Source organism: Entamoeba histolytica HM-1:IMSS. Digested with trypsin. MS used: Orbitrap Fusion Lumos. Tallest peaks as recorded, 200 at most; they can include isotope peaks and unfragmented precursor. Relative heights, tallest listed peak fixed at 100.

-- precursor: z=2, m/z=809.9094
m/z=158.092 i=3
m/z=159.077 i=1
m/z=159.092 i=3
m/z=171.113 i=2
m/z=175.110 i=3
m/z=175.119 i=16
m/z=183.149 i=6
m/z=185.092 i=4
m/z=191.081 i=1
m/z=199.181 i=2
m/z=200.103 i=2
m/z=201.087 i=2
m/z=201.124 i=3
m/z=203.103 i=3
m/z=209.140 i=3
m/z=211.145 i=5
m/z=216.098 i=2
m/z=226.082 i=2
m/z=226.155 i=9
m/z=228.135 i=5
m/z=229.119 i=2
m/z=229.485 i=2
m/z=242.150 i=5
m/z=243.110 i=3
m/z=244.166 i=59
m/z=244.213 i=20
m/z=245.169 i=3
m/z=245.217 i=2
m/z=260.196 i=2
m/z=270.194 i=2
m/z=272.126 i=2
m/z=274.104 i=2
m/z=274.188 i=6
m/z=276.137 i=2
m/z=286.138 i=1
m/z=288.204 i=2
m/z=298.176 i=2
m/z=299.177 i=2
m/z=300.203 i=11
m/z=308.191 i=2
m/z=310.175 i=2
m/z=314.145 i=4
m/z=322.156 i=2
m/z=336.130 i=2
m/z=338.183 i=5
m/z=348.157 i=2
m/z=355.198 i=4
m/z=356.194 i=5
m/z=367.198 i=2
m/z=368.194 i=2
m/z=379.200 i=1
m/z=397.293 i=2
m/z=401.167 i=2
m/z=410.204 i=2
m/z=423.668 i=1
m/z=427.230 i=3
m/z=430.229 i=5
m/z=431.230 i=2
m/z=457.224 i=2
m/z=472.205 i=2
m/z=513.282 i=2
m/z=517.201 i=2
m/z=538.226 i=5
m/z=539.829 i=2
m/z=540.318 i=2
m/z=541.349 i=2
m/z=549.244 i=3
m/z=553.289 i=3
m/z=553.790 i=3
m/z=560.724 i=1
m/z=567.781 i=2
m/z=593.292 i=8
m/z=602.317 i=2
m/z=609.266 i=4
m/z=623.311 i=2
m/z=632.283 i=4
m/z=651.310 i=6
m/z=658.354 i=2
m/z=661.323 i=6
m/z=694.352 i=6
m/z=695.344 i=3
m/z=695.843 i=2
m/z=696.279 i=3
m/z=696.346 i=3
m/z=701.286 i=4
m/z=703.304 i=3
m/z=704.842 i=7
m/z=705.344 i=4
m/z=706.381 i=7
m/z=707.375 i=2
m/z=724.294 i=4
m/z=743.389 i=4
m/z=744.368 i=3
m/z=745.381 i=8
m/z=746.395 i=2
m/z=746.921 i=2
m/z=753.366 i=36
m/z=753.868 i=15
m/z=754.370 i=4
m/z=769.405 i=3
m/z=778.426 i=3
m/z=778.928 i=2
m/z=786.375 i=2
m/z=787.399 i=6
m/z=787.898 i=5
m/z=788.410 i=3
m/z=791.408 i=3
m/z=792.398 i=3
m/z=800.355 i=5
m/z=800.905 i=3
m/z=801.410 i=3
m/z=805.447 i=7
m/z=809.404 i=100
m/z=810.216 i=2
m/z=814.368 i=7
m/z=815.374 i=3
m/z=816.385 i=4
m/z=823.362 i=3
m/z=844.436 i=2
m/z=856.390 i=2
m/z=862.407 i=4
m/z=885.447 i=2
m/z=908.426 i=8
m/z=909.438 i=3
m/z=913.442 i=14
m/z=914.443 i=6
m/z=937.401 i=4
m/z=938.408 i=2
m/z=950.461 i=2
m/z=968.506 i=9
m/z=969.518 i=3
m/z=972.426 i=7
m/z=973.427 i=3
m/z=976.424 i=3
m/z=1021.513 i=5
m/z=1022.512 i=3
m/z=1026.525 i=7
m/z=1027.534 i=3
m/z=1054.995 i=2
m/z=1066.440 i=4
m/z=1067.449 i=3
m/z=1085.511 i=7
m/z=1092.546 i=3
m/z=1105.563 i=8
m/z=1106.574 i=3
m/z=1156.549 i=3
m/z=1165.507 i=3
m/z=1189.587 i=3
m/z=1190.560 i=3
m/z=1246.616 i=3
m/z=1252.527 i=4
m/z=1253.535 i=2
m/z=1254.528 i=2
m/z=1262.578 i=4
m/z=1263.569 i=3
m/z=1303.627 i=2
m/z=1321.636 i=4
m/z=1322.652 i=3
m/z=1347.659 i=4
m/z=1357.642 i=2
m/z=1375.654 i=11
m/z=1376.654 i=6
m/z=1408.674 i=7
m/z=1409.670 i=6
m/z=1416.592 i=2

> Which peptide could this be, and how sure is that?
{"LPSSEHYVIYGEPK": 0.99}

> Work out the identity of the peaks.
a2 = 183.149; internal-PS = 185.092; b2 = 211.145; y2-H2O = 226.155; y2 = 244.166; y2 iso1 = 245.169; internal-PSS = 272.126; b3 = 298.176; y3-H2O = 355.198; b4-H2O = 367.198; internal-PSSE = 401.167; y4 = 430.229; y4 iso1 = 431.230; b8^2+ = 457.224; internal-HYVI = 513.282; internal-SEHY = 517.201; internal-PSSEH = 538.226; y9^2+ = 553.289; y9^2+ iso1 = 553.790; y5 = 593.292; a6 = 623.311; b6 = 651.310; y11^2+ = 661.323; internal-PSSEHY = 701.286; y12^2+ = 704.842; y12^2+ iso1 = 705.344; y6 = 706.381; y13-H2O^2+ = 744.368; y13^2+ = 753.366; y13^2+ iso1 = 753.868; y13^2+ iso2 = 754.370; a7 = 786.375; p-H2O^2+ = 800.905; p-H2O^2+ iso1 = 801.410; y7 = 805.447; b7 = 814.368; b7 iso1 = 815.374; a8 = 885.447; b8 = 913.442; b8 iso1 = 914.443; y8 = 968.506; b9 = 1026.525; b9 iso1 = 1027.534; y9 = 1105.563; y9 iso1 = 1106.574; b10 = 1189.587; b11 = 1246.616; y11-H2O = 1303.627; y11 = 1321.636; a12 = 1347.659; b12-H2O = 1357.642; b12 = 1375.654; b12 iso1 = 1376.654; y12 = 1408.674; y12 iso1 = 1409.670

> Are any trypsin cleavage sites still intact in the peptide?
Zero missed sites.

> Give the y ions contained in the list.
y2, y4, y5, y6, y7, y8, y9, y11, y12 and y13.